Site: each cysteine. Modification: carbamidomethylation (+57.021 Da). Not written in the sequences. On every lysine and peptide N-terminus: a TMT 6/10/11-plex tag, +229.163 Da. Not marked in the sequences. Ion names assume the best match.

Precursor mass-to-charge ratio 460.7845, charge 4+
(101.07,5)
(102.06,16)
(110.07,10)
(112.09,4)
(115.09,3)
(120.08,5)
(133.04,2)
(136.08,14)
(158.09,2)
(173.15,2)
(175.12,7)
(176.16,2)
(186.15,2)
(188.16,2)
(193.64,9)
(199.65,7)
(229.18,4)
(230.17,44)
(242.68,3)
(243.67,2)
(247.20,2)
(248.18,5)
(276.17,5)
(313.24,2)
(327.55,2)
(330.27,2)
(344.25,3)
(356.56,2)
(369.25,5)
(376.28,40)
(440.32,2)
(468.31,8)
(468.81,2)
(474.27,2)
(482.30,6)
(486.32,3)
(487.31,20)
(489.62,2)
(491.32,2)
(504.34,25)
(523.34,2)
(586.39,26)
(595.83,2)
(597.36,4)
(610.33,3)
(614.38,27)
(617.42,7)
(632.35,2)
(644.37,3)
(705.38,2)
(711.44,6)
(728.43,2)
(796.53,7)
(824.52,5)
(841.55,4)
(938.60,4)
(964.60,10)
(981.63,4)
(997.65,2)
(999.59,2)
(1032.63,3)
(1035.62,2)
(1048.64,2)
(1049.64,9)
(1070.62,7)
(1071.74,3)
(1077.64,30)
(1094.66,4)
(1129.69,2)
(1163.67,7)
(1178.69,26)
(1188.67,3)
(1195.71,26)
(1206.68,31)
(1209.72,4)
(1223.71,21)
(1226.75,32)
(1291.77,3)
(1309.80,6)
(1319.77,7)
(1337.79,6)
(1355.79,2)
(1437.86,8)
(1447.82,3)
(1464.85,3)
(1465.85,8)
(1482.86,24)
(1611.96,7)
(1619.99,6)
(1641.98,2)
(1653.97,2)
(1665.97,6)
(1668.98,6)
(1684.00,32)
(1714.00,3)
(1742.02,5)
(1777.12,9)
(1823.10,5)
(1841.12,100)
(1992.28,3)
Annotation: [(101.07, "imm. Q"), (102.06, "imm. E"), (112.09, "imm. R-NH3"), (193.64, "b1^2+"), (230.17, "tag ion"), (327.55, "b6^3+"), (376.28, "y1"), (468.31, "b2-NH3"), (482.30, "b6-NH3^2+"), (486.32, "y2-H2O"), (487.31, "y2-NH3"), (504.34, "y2"), (586.39, "a3"), (597.36, "b3-NH3"), (610.33, "internal-PLRNE"), (614.38, "b3"), (617.42, "y3"), (711.44, "b4"), (796.53, "a5"), (824.52, "b5"), (999.59, "y6-NH3"), (1077.64, "b7-NH3"), (1094.66, "b7"), (1129.69, "y7"), (1195.71, "a8"), (1206.68, "b8-NH3"), (1209.72, "y8-NH3"), (1223.71, "b8"), (1226.75, "y8"), (1319.77, "b9-NH3"), (1355.79, "y9"), (1447.82, "b10-NH3"), (1464.85, "b10")]
Plausible peptides:
#1 RVEPLRNELQK [99%]
PTMs: only the fixed ones | Formula: C75[13C]8H144N22[15N]2O22 | Monoisotopic mass: 1839.1096 Da | Explained intensity: 50% | Organism: Homo sapiens | Precursor neutral mass: 1839.109 Da | Stretches of unproven order: none

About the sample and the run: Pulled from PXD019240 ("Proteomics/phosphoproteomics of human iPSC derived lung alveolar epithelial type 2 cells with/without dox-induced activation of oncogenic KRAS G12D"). Sample species: Homo sapiens. Sample details: strain: iPSC line with NKX2-1 GFP and SFTPC tdTomato reporters; material: iPSC-derived alveolar epithelial type 2 cells; genotype: doxycycline-inducible KRAS G12D in AAVS1; extract: whole proteome; tmt mix: doxycycline vs vehicle. Protein digestion was performed with trypsin. The data come from Q Exactive HF-X. These are deconvoluted peaks, so an ion of higher charge, the precursor included, can appear at its 1+ m/z.